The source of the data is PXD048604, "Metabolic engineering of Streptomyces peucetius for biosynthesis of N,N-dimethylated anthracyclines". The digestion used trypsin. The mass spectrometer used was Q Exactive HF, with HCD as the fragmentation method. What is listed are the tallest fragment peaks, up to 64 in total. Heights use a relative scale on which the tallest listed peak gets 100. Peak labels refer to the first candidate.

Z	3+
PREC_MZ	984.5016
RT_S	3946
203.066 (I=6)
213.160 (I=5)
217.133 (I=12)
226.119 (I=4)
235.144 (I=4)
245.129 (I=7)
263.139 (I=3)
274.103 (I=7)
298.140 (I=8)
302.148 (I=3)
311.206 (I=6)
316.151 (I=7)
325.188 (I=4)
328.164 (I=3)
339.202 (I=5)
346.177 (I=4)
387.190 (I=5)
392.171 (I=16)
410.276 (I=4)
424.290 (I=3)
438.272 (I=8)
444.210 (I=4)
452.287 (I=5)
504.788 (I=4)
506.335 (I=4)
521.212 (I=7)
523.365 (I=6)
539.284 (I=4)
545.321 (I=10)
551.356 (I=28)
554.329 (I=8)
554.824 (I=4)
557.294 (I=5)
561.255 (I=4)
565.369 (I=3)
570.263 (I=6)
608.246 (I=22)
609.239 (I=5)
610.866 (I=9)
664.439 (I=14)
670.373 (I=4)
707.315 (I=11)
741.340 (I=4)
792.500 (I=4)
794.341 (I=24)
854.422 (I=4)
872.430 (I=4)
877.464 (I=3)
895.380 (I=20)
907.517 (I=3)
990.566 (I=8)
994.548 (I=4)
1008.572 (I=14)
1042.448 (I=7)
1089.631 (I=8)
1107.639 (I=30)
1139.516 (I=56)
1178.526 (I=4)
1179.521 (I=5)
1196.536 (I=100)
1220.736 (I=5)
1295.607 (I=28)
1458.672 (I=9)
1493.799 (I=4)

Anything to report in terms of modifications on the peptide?
Yes, list carbamidomethylation on C28.

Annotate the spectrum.
* 392.171 = y3 +GC(cam)R
* 521.212 = y4 +E
* 608.246 = y5 +S
* 707.315 = y6 +V
* 794.341 = y7 +S
* 1139.516 = y10 +PFT
* 570.263 = y10++
* 1196.536 = y11 +G
* 1295.607 = y12 +V
* 1458.672 = y13 +Y
* 213.160 = b2 +IV
* 438.272 = b5 +GPA
* 551.356 = b6 +I
* 664.439 = b7 +I
* 792.500 = b9 +GA
* 907.517 = b10 +D
* 1008.572 = b11 +T
* 1107.639 = b12 +V
* 1220.736 = b13 +I
* 561.255 = y10-H2O++
* 1178.526 = y11-H2O
* 1179.521 = y11-NH3
* 990.566 = b11-H2O
* 1089.631 = b12-H2O
* 410.276 = a5
* 203.066 = int(SD)
* 217.133 = int(PF-CO)
* 226.119 = int(GPA)
* 235.144 = int(YV-CO)
* 245.129 = int(PF)
* 263.139 = int(YV)
* 274.103 = int(SDA)
* 298.140 = int(DTV-H2O)
* 302.148 = int(GPF)
* 316.151 = int(DTV)
* 325.188 = int(VGPA)
* 328.164 = int(PFT-H2O)
* 339.202 = int(GPAI)
* 346.177 = int(PFT)
* 387.190 = int(ADTV)
* 452.287 = int(PAIIG)

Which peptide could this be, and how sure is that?
IVGPAIIGADTVISDAYVGPFTSVSEGC(cam)R (99%)

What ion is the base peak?
That peak, m/z 1196.536, is y11: the last 11 residues (GPFTSVSEGCR), charge 1+.

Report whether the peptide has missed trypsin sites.
No missed cleavages.